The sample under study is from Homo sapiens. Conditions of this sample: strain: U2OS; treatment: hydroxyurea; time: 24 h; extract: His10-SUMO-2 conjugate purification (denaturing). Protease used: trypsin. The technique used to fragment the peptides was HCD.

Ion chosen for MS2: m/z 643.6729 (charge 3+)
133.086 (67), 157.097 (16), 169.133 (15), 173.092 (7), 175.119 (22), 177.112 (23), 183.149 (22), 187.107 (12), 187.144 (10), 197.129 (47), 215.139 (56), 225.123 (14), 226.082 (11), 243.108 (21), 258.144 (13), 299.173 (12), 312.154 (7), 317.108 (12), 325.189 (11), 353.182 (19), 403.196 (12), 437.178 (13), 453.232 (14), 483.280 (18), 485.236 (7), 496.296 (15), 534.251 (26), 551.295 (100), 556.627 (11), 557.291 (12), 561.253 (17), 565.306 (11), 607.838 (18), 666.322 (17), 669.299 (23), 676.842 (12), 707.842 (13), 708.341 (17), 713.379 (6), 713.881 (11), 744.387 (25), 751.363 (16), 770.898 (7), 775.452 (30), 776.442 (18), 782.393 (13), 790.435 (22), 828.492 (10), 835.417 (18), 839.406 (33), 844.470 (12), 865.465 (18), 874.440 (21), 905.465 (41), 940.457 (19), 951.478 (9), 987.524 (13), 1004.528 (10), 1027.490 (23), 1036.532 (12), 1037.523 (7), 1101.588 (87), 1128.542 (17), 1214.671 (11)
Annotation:
y9^2+ 551.295
y9 1101.588
a2 215.139
y7 905.465
y1 175.119
y6 790.435
b3-H2O 353.182
y10^2+ 607.838
y4 496.296
b2-H2O 225.123
y7^2+ 453.232
y10 1214.671
y12-NH3^2+ 713.881
y8 1004.528
PVD internal 312.154
y13-NH3^2+ 770.898
b4 485.236
y12-H2O^2+ 713.379
Call: EIQNQTLPVDFFAHLR isolated at M+1, fairly confident, 90%
Modifications: none
Calculated mass: 1926.9952 Da
Intensity explained: 36%
Backbone bonds with an ion: 8 of 15
Source protein: Methionine synthase reductase (MTRR, Q9UBK8)
Protein positions: 75-90
Taxon: Homo sapiens
Residues whose order the peaks leave open: E1-N4, Q5-T6, A13-L15